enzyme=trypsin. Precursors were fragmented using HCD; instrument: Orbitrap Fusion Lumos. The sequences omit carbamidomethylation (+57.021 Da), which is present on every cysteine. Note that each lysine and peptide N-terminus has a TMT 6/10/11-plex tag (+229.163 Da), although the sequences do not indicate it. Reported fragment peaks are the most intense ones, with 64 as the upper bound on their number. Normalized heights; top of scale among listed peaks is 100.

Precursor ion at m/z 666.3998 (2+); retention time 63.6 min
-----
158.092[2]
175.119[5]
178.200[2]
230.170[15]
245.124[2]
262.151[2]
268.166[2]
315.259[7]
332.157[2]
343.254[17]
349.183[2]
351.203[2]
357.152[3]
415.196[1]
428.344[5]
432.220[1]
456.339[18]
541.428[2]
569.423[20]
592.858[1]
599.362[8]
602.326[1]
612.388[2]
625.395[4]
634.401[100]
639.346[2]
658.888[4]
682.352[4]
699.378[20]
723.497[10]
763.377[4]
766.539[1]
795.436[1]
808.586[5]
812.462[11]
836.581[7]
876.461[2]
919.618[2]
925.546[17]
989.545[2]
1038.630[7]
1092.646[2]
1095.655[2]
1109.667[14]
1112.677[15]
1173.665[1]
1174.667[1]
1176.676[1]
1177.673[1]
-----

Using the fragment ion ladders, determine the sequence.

The neutral mass is 1330.785 Da for the 2+ precursor at m/z 666.3998.

y ladder, starting at 19.018 for water plus a proton, read from the C-terminus:
y1 175.119: +156.101 = R
y2 262.151: +87.032 = S
y3 349.183: +87.032 = S
y? 763.377: +414.194 = an unassigned stretch
y? 876.461: +113.084 = L/I
y? 989.545: +113.084 = L/I
From the end of the y ladder to the whole peptide (MH+): 342.25 = L/I with the terminal +229.16

b ladder as read from the N-terminus, with a proton (1.007) as the base:
b1 343.254: +342.247 = L/I with the terminal +229.16
b2 456.339: +113.085 = L/I
b3 569.423: +113.084 = L/I
b5 723.497: +154.074 = maybe G + P; order not shown
b6 836.581: +113.084 = L/I

Between the cleavages of b 836.581 and y 349.183, by the precursor mass: 147.04 = M(+15.99)

The steps fix LLL<gap 154.074>LM[Oxidation]SSR, where a mass stands for residues that they leave open. L is written for L/I.

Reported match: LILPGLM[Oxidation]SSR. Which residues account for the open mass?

154.074 Da is PG, whose residues add up to 154.074.
Total: 1330.785 Da calculated, 1330.785 Da from the precursor.

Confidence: very strong
Peak annotations:
y1	175.119
y2	262.151
y3	349.183
y7	763.377
y8	876.461
y9	989.545
b1	343.254
b2	456.339
b3	569.423
b5	723.497
b6	836.581
y1-NH3	158.092
y2-NH3	245.124
y3-NH3	332.157
y4-CH4SO	432.220
y6-CH4SO	602.326
y7-CH4SO	699.378
y8-CH4SO	812.462
y9-CH4SO	925.546
b7-CH4SO	919.618
a1	315.259
a2	428.344
a3	541.428
a6	808.586
parent-CH4SO++	634.401
int LPG	268.166
whole tag	230.170